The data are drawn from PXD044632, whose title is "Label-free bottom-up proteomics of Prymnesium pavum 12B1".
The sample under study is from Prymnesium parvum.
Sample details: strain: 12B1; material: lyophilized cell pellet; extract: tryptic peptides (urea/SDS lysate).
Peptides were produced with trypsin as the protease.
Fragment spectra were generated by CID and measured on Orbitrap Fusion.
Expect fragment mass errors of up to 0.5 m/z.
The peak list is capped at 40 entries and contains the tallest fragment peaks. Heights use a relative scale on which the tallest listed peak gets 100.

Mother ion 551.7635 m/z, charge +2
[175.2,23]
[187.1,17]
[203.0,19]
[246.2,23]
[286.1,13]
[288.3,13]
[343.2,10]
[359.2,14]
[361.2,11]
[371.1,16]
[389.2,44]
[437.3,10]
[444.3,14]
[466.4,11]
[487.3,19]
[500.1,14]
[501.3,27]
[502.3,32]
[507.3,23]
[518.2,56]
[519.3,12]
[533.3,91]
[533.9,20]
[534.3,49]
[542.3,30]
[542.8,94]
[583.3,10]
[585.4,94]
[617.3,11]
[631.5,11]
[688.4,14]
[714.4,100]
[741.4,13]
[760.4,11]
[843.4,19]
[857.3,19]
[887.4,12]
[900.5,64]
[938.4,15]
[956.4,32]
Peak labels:
y2 +VK 246.2
y3 +I 359.2
y5 +PE 585.4
y6 +E 714.4
y7 +E 843.4
y8 +G 900.5
b2 +DS 203.0
b4 +GE 389.2
b5 +E 518.2
b8 +PEI 857.3
b9 +V 956.4
b4-H2O 371.1
b5-H2O 500.1
b9-H2O 938.4
a2 175.2
a4 361.2
p-H2O^2 542.8
b5+i 519.3
Potential peptides:
1. DSGEEPEIVK (confidence 0.99)
Modifications: none
Formula: C46H75N11O20
Calculated monoisotopic mass: 1101.5190 Da
Share of listed intensity explained: 59%
Cleavages seen: 7 of 9
From protein: EF-hand domain-containing protein (AB1Y20_007159, A0AB34ITZ8)
Precursor neutral mass: 1101.512 Da